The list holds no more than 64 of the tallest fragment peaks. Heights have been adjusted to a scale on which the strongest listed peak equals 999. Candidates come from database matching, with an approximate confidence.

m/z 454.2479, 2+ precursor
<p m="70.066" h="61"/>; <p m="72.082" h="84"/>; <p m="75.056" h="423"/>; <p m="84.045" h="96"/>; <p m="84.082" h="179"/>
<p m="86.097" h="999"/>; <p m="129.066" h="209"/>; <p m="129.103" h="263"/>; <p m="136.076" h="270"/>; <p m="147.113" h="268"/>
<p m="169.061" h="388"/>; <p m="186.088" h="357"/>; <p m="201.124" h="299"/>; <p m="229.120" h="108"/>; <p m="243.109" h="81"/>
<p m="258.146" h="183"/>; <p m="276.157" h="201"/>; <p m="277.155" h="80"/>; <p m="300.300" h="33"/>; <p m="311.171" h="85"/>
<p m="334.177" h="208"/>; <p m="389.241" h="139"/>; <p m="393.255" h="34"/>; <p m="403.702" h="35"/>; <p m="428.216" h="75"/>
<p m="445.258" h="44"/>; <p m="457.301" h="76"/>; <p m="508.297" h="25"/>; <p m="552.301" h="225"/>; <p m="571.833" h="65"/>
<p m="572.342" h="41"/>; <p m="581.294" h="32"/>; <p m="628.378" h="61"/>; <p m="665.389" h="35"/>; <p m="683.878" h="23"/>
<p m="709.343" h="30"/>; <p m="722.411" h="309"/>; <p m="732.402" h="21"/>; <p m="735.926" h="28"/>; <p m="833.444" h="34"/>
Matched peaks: 147.113 (y1+) | 276.157 (y2+) | 389.241 (y3+) | 552.301 (y4+) | 665.389 (y5+) | 722.411 (y6+) | 186.088 (b2+) | 243.109 (b3+) | 129.103 (y1-H2O+) | 258.146 (y2-H2O+) | 833.444 (y7-NH3+) | 169.061 (b2-NH3+) | 277.155 (internal IY) | 334.177 (internal GIY) | 84.045 (imm. E-H2O) | 84.082 (imm. K-NH3) | 86.097 (imm. L/I) | 136.076 (imm. Y)
Assignment: GQGIYIEK
Confidence: 0.99
Formula: C41H66N10O13
Theoretical neutral mass: 906.4811 Da
Precursor mass error: +0.2 ppm
Bonds covered: 6 of 7
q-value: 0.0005
Neutral mass: 906.481 Da

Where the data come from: The specimen is from Plasmodium falciparum 3D7. Conditions of this sample: strain: 3D7. The peptides come from proteins digested with trypsin. Instrument and fragmentation method: Q Exactive HF-X, HCD.